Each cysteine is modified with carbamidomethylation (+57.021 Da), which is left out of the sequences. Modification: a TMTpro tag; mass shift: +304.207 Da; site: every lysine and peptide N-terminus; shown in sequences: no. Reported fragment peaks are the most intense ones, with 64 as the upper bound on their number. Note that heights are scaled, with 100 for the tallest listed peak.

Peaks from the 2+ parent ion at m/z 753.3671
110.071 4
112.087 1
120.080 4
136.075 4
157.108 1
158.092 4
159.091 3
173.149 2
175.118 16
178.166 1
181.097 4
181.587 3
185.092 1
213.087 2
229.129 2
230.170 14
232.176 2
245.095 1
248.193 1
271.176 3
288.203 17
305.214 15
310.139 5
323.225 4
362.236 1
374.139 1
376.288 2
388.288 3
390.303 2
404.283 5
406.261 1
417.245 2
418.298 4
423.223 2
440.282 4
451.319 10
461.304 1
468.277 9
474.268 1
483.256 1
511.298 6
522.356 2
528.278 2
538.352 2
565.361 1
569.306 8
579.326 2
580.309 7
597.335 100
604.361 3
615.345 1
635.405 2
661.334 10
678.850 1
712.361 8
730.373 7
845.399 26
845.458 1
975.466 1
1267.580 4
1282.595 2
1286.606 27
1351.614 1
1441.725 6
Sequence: YFDDPM[+15.9949]ELR, probability 99%
Modified residues: oxidation on M6; Formula: C61[13C]7H101N13[15N]2O21S; Precursor mass error: +0.2 ppm; Explained intensity: 59%; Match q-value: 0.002; Taxon: Mus musculus; Neutral mass: 1504.720 Da; Stretches of unproven order: P5-M6
Fragment matches:
b2-H2O: 597.335
b4: 845.399
y2: 288.203
y1: 175.118
tag ion: 305.214
y5: 661.334
b1: 468.277
b3-H2O: 712.361
b3: 730.373
a1: 440.282
F immonium: 120.080
Y immonium: 136.075
y1-NH3: 158.092
y2-NH3: 271.176
y3: 417.245
internal-DP: 213.087
internal-PM[+15.9949]: 245.095
y1-H2O: 157.108
internal-DP-CO: 185.092
internal-PM[+15.9949]E: 374.139
R-NH3 immonium: 112.087
b2: 615.345

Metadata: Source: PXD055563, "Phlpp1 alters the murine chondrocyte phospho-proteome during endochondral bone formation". Organism(s): Mus musculus. Conditions of this sample: material: chondrocytes; extract: total protein (unenriched); fraction: 06. Protein digestion was performed with trypsin. The mass spectrometer used for acquisition was Orbitrap Fusion Lumos.